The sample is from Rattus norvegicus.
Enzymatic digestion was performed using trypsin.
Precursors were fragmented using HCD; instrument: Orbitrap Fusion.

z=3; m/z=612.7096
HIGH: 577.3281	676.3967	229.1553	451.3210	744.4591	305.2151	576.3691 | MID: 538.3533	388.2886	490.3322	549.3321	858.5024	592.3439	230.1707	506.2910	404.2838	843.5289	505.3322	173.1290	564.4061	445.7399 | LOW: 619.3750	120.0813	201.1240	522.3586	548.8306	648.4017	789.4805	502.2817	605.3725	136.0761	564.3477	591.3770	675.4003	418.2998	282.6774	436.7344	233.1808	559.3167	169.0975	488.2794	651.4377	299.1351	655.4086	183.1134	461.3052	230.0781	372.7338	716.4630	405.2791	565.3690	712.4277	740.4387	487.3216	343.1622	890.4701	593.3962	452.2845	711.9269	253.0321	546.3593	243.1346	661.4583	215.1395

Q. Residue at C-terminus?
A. Lysine, written K.

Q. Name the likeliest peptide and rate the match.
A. [+304.2071]-VTAPAVLNDISK[+304.2071] (firm)

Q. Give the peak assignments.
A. 305.2151 = whole tag, 343.1622 = internal-LND, 404.2838 = b1, 451.3210 = y1, 487.3216 = b2-18, 505.3322 = b2, 538.3533 = y2, 576.3691 = b3, 651.4377 = y3, 655.4086 = b4-18, 716.4630 = a5, 744.4591 = b5, 843.5289 = b6

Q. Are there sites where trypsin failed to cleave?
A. Zero.